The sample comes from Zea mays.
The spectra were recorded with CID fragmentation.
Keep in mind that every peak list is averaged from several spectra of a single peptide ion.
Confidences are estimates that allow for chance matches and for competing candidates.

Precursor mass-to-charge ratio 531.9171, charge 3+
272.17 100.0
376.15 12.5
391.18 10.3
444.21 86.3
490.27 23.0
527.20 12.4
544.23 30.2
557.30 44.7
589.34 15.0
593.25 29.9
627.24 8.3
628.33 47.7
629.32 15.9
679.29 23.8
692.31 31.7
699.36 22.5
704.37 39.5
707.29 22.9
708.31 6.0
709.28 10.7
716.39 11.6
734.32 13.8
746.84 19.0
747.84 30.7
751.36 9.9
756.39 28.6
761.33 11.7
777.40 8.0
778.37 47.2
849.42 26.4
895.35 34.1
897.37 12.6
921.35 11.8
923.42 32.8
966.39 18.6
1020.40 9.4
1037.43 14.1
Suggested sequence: WVEEYMGAALGDPR
Reliability: secure
Runners-up: none found
Elemental formula: C71H104N18O22S
Share of listed intensity explained: 52%
Cleavages seen: 8 of 13
Order taken from the database: W1-E4, G11-D12, P13-R14
Fragment annotation: y(2) 272.17, y(4) 444.21, b(4) 544.23, y(5) 557.30, y(6) 628.33, y(6) 13C 629.32, a(5) 679.29, y(7) 699.36, b(5) 707.29, y(8) 756.39, b(7) 895.35, b(8) 966.39, b(9) 1037.43